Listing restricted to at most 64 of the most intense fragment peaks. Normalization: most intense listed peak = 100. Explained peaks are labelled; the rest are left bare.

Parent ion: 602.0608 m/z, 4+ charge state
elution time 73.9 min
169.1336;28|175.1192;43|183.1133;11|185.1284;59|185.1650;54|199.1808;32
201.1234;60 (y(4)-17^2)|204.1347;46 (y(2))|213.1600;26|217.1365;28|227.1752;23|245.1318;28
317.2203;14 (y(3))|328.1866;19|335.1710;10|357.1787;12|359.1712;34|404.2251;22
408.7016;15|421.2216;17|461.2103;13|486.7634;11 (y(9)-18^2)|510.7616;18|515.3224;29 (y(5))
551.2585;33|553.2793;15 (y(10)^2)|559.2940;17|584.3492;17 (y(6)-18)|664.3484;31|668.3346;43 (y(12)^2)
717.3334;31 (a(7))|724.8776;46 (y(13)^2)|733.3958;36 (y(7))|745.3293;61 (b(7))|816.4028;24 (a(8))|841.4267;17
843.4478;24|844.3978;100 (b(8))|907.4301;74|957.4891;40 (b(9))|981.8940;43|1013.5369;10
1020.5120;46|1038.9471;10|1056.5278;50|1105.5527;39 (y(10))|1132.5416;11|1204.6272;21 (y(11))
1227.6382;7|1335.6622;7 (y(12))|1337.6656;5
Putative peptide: GMDDRGIVILMVDEKMSPTIGK
Confidence: 90%
Other possibilities: none
Modifications: none; Theoretical neutral mass: 2404.2164 Da; Backbone bonds with an ion: 10 of 21; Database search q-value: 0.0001; Neutral mass: 2404.214 Da; Residues the ladder does not order: G1-I7, D13-K15, M16-S17, P18-T19, G21-K22

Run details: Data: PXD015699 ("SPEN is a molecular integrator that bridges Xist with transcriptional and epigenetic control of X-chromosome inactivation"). The sample comes from Mus musculus. Sample conditions: material: nuclear extract; extract: GFP-trap immunoprecipitate. The protease used was trypsin. Fragmentation: HCD; instrument: Q Exactive HF-X.